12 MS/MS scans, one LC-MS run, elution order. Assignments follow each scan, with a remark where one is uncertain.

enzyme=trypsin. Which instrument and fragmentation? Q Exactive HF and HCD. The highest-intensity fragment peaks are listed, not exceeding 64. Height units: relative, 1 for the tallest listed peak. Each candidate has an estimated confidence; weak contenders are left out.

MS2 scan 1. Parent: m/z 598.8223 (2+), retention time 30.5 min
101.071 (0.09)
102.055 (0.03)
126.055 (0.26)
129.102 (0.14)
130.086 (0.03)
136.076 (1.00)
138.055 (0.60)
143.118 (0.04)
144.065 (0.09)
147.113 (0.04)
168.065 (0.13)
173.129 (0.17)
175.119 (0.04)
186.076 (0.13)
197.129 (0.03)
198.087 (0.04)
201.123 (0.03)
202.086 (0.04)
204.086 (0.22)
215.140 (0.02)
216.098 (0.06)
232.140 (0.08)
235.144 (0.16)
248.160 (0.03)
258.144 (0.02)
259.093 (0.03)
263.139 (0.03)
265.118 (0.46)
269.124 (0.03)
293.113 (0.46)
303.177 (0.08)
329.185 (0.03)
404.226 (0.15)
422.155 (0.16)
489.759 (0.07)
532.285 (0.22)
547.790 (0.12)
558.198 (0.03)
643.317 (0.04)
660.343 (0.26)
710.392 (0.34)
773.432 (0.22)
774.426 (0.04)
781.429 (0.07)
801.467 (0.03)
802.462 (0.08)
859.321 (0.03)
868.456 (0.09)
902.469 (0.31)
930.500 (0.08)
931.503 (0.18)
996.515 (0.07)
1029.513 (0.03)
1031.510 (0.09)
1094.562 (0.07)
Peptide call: TVQSAPNAPVGR (more likely than not, 70%) / another sequence or form (less likely, 30%)
Precursor neutral mass: 1195.630 Da
Identified fragments: 101.071 imm(Q), 173.129 a2, 175.119 y1, 201.123 b2, 232.140 y2, 329.185 b3, 489.759 y10-18^2+, 710.392 y7, 781.429 y8, 868.456 y9, 996.515 y10

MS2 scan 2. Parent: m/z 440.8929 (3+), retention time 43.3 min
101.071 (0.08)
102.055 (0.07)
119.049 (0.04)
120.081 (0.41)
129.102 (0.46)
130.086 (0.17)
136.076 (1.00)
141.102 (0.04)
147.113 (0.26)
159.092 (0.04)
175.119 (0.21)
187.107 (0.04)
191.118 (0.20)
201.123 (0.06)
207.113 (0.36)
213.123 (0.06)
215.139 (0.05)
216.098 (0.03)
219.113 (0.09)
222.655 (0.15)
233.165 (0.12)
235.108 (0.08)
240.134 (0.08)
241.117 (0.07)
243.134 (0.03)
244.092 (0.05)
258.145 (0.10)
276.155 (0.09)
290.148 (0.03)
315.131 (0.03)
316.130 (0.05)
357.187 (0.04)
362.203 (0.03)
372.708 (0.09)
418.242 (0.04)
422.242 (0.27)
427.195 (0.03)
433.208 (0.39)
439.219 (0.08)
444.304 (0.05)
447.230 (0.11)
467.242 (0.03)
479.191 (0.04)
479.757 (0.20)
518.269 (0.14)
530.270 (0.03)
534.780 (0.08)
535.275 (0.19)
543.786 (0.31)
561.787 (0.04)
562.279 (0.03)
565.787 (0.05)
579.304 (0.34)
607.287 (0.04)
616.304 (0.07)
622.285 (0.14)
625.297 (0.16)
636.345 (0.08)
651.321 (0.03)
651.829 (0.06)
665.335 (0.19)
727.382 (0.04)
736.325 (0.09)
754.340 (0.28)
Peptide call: YAQDVANDIRR (almost certain, 99%)
Monoisotopic mass: 1319.6582 Da | Matched intensity: 43% | Precursor neutral mass: 1319.657 Da
Identified fragments: 101.071 imm(Q), 136.076 imm(Y), 175.119 y1, 207.113 a2, 216.098 internal QD-28, 222.655 y3^2+, 235.108 b2, 244.092 internal QD, 315.131 internal AQD, 372.708 y6^2+, 422.242 y7^2+, 444.304 y3, 479.757 y8^2+, 534.780 y9-18^2+, 535.275 y9-17^2+, 543.786 y9^2+, 579.304 y10^2+, 727.382 y6-17

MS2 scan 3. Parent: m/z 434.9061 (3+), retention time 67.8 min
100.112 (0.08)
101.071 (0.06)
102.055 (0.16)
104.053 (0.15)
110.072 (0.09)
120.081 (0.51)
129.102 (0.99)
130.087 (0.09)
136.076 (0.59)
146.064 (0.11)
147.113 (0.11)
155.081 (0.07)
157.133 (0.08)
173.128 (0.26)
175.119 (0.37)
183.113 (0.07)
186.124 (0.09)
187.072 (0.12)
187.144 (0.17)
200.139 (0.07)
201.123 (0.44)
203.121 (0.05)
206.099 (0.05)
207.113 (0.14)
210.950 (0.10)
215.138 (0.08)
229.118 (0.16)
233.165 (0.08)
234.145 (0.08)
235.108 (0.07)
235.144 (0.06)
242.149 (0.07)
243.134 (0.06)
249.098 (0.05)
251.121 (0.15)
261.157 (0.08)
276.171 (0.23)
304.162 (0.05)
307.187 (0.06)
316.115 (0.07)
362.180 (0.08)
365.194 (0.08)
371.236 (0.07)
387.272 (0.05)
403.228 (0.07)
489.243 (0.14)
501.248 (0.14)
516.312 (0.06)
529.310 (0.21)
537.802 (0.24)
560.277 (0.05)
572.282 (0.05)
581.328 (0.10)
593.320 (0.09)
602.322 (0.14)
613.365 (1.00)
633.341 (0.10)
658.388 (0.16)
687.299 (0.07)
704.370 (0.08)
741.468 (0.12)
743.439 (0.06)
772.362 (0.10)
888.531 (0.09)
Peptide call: no reliable match
Precursor neutral mass: 1301.696 Da

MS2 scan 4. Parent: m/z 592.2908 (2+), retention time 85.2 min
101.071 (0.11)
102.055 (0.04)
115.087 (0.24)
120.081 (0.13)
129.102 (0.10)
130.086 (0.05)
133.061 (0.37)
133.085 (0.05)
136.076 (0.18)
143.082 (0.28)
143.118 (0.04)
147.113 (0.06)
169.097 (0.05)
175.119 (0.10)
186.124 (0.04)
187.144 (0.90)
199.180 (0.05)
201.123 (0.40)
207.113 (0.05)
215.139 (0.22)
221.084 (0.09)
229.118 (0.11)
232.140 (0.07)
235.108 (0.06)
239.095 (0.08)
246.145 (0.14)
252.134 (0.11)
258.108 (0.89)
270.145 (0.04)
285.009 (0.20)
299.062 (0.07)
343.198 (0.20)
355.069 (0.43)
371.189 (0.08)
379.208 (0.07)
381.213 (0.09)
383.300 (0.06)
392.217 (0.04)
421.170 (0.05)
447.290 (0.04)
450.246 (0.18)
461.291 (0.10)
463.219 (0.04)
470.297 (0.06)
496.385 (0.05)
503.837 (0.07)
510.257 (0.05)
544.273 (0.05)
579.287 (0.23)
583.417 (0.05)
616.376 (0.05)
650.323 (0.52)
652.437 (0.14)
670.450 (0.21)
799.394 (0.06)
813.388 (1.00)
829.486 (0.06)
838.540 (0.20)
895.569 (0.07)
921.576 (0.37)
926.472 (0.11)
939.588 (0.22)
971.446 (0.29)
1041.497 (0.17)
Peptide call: no peptide assigned
Precursor neutral mass: 1182.567 Da

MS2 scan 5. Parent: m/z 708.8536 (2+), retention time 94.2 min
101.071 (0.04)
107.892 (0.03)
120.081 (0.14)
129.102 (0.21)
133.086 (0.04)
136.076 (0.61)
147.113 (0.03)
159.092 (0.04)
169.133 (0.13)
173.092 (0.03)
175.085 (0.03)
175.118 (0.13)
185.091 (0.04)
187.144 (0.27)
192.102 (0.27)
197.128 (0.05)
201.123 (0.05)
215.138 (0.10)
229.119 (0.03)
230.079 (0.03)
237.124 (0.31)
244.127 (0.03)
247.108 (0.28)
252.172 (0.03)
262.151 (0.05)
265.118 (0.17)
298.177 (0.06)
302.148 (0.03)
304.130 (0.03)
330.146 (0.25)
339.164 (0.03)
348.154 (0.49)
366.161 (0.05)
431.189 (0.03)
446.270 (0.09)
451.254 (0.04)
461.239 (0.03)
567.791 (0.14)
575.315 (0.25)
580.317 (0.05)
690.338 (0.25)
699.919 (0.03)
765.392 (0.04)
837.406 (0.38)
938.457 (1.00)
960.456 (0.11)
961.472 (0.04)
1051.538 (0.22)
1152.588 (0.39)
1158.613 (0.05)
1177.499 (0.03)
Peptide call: unassigned
Precursor neutral mass: 1415.693 Da

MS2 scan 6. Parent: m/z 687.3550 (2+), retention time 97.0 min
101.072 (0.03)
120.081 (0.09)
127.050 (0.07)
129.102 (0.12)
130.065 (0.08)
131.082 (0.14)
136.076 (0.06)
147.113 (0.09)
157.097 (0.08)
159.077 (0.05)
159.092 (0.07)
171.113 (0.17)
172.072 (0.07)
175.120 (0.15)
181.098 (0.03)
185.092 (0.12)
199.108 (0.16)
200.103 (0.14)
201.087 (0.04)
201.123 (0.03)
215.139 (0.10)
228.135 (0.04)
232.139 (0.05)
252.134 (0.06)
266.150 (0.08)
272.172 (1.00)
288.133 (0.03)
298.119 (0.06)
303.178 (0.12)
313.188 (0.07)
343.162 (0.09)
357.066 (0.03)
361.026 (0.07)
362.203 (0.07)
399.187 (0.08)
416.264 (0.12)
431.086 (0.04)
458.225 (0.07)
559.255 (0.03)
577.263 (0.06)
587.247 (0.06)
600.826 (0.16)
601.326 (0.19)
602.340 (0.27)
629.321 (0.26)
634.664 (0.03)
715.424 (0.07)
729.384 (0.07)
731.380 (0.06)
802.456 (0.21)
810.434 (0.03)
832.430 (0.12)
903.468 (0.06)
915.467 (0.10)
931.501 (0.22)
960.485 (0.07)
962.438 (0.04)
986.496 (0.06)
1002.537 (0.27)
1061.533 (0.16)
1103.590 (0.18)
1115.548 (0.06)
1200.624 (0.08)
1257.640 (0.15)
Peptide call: GNPTAESLWLGAR with an M+2 precursor (almost certain, 99%)
Monoisotopic mass: 1370.6943 Da | Matched intensity: 32% | Precursor neutral mass: 1372.695 Da (M+2 peak)
Identified fragments: 159.092 imm(W), 172.072 b2, 175.120 y1, 303.178 y3, 399.187 internal PTAE, 416.264 y4, 600.826 y11^2+, 601.326 y11^2+ iso1, 602.340 y5, 715.424 y6, 802.456 y7, 931.501 y8, 1002.537 y9, 1103.590 y10, 1200.624 y11

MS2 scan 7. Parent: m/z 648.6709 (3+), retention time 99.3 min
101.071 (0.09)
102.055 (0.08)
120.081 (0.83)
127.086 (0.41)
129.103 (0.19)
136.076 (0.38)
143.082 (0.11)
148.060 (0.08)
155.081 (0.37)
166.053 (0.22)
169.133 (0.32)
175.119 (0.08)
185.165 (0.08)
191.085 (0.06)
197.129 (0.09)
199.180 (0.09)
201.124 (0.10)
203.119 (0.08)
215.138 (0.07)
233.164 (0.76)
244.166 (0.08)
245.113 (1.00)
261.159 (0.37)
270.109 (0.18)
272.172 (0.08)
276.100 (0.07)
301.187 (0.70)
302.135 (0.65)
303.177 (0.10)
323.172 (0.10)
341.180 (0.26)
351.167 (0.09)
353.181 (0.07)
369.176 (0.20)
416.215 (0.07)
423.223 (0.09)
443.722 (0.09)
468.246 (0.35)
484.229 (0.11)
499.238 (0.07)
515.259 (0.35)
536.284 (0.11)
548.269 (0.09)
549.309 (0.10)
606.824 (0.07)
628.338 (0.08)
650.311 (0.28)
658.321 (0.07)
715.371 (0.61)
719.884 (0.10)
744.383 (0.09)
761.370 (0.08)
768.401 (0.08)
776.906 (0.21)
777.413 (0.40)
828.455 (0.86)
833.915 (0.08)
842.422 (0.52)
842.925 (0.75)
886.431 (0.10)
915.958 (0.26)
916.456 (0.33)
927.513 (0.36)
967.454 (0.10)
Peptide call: IFMNNLDRPVNITN(deam)GPK (highly likely, 95%)
Monoisotopic mass: 1942.9935 Da | Matched intensity: 43% | Precursor neutral mass: 1942.991 Da
Identified fragments: 120.081 imm(F), 129.103 y1-18, 233.164 a2, 244.166 y2, 261.159 b2, 270.109 internal N(deam)GP, 301.187 y3, 416.215 y4, 715.371 b6-18, 719.884 y13^2+, 744.383 y7, 768.401 y14-17^2+, 776.906 y14^2+, 777.413 y14^2+ iso1, 833.915 y15-17^2+, 842.422 y15^2+, 842.925 y15^2+ iso1, 915.958 y16^2+, 916.456 y16^2+ iso1

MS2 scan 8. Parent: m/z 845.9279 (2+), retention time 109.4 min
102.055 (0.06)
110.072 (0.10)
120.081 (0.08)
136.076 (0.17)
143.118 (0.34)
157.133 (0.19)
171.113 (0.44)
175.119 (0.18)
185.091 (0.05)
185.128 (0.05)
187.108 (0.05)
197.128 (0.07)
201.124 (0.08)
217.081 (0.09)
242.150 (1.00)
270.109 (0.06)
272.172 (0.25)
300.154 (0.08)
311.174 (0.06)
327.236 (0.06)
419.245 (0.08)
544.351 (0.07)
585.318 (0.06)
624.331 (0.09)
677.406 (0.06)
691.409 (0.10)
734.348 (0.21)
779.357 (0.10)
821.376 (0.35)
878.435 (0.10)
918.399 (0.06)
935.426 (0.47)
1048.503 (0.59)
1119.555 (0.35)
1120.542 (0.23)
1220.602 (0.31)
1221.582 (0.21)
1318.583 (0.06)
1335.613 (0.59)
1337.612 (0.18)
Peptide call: GLAIDTALNSGEEFPR with an M+1 precursor (almost certain, 99%)
Monoisotopic mass: 1688.8370 Da | Matched intensity: 76% | Precursor neutral mass: 1689.841 Da (M+1 peak)
Identified fragments: 102.055 imm(E), 120.081 imm(F), 143.118 a2, 157.133 internal LA-28, 171.113 b2, 175.119 y1, 185.128 internal LA, 217.081 internal DT, 242.150 b3, 272.172 y2, 300.154 internal AID, 419.245 y3, 624.331 b7-18, 734.348 y6, 821.376 y7, 918.399 y8-17, 935.426 y8, 1048.503 y9, 1119.555 y10, 1220.602 y11, 1318.583 y12-17, 1335.613 y12

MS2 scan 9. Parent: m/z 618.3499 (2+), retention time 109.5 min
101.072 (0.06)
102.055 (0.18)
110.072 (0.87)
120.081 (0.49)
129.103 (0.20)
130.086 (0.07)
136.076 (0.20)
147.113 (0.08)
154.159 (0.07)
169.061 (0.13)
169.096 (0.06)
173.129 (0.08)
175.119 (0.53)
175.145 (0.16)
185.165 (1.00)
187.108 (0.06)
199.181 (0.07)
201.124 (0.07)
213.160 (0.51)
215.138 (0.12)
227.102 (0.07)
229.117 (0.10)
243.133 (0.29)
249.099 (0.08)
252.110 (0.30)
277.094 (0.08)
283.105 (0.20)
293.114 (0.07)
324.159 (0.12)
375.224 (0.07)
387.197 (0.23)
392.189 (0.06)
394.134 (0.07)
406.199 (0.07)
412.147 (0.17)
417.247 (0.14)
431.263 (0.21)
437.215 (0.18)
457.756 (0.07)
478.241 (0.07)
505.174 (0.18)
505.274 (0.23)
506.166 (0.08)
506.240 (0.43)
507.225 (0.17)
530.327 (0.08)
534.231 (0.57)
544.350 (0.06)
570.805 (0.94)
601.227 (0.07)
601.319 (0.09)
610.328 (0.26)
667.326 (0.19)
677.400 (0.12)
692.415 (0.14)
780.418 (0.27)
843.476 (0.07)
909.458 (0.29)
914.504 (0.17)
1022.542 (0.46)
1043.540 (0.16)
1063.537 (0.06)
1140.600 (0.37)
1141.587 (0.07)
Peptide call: VLLELYEVEK with an M+1 precursor (almost certain, 99%)
Monoisotopic mass: 1233.6857 Da | Matched intensity: 27% | Precursor neutral mass: 1234.685 Da (M+1 peak)
Identified fragments: 102.055 imm(E), 129.103 y1-18, 130.086 y1-17, 136.076 imm(Y), 147.113 y1, 185.165 a2, 213.160 b2, 375.224 y3, 406.199 internal ELY, 667.326 y5, 780.418 y6, 909.458 y7, 1022.542 y8

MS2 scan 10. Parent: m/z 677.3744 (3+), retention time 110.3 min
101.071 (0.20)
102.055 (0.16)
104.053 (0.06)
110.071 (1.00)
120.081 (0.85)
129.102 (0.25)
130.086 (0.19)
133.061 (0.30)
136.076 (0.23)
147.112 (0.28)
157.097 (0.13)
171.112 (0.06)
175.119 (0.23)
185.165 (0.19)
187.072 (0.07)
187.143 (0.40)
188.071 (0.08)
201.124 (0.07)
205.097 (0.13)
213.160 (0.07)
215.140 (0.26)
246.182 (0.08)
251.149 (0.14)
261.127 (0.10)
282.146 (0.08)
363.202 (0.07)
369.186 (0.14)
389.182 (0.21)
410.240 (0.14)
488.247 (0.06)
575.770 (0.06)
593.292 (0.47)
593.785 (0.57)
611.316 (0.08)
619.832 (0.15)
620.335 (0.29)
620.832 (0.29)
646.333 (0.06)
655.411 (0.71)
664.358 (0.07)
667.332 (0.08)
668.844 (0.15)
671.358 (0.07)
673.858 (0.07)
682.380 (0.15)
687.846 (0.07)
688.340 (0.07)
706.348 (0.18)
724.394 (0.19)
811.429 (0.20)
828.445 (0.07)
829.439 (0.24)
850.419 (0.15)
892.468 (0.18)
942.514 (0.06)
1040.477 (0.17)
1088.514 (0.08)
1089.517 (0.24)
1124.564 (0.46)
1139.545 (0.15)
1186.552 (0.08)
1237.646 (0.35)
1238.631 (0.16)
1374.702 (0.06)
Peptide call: RPDIEIVGEDLHPLAQVK with an M+1 precursor (almost certain, 99%)
Monoisotopic mass: 2028.1004 Da | Matched intensity: 37% | Precursor neutral mass: 2029.101 Da (M+1 peak)
Identified fragments: 101.071 imm(Q), 102.055 imm(E), 110.071 imm(H), 129.102 y1-18, 130.086 y1-17, 147.112 y1, 246.182 y2, 369.186 b3, 410.240 internal PLAQ, 611.316 b5, 655.411 y6, 671.358 precursor-17^3+, 687.846 b12^2+, 724.394 b6, 828.445 b15^2+, 892.468 b16^2+, 1124.564 b10, 1237.646 b11, 1374.702 b12

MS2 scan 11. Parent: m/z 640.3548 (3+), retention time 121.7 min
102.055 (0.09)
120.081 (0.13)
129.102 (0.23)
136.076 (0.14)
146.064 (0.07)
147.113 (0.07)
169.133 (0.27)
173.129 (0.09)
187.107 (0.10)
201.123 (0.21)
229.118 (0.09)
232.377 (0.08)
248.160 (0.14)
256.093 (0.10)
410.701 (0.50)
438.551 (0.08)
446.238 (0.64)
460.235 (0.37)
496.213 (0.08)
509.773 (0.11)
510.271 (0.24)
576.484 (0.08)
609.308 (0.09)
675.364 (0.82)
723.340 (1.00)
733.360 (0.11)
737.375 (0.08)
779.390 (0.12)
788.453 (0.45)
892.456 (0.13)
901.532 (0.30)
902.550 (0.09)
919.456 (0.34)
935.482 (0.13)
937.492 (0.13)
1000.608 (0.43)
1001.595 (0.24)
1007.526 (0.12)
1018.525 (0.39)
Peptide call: SQ(deam)AHALNPVVLIGAEGLTK (highly likely, 90%) / SQAHALN(deam)PVVLIGAEGLTK (less likely, 5%)
Monoisotopic mass: 1918.0524 Da | Matched intensity: 64% | Precursor neutral mass: 1918.043 Da
Identified fragments (first sequence): 102.055 imm(E), 129.102 y1-18, 147.113 y1, 201.123 y4-17^2+, 248.160 y2, 410.701 b8^2+, 460.235 b9^2+, 496.213 b5, 509.773 b10^2+, 609.308 b6, 675.364 y7, 723.340 b7, 788.453 y8, 901.532 y9, 919.456 b9, 1000.608 y10, 1018.525 b10

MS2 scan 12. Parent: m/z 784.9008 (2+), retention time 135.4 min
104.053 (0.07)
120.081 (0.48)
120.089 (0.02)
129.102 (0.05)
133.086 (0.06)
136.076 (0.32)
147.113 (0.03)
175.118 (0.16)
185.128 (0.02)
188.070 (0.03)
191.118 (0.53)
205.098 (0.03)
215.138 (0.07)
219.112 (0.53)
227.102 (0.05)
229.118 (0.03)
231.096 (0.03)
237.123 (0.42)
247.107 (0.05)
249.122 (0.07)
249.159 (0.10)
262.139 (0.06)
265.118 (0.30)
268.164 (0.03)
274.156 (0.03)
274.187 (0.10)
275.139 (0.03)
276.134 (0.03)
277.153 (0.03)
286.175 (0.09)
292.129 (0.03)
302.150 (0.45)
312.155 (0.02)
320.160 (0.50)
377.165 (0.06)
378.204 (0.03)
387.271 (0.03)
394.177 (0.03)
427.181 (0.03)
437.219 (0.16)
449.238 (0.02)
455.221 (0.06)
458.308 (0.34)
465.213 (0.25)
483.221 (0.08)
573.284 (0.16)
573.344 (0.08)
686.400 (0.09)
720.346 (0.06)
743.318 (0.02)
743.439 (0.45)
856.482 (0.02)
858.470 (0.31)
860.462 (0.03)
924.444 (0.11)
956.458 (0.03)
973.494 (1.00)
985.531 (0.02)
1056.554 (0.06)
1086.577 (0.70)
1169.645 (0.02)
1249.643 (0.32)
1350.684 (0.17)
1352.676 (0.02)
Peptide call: no peptide assigned
Precursor neutral mass: 1567.787 Da